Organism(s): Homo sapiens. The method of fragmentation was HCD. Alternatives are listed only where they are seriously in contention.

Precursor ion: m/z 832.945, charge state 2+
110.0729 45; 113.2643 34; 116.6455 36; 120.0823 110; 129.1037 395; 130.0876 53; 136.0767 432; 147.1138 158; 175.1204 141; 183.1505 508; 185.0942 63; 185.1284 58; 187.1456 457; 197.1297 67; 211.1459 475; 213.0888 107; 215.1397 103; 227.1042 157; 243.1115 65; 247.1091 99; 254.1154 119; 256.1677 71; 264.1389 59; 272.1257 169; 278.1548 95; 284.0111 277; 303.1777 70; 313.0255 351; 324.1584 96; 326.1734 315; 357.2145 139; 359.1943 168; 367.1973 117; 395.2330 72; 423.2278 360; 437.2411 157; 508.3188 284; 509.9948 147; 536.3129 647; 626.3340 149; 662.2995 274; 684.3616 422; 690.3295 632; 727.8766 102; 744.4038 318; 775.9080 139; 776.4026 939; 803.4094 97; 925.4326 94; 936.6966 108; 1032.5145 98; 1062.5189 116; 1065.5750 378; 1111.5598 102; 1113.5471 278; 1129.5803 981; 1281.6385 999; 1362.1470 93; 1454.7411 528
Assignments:
ion	m/z
y1+	147.1138
y6+	690.3295
y7+	803.4094
y9+	1032.5145
y10+	1129.5803
y13+	1454.7411
y13++	727.8766
y14++	776.4026
b2+	211.1459
b4+	437.2411
b5+	536.3129
y1-H2O+	129.1037
y1-NH3+	130.0876
y6-CH4SO+	626.3340
y10-CH4SO+	1065.5750
y10-H2O+	1111.5598
y14-CH4SO++	744.4038
a2+	183.1505
a5+	508.3188
internal-PPE	324.1584
internal-PEV	326.1734
internal-PPEV	423.2278
Peptide call: LPPEVPTQLPGQNM(+15.99)K [99%]
Modified residues: oxidation on M14
Molecular formula: C73H121N19O23S
Explained intensity: 55%
Bonds covered: 8 of 14
Protein: 6-phosphofructo-2-kinase/fructose-2,6-bisphosphatase 3 (PFKFB3, Q16875)
Location: 494-508
Organism: Homo sapiens
Order not shown by the fragments: P3-E4, T7-Q8, P10-M14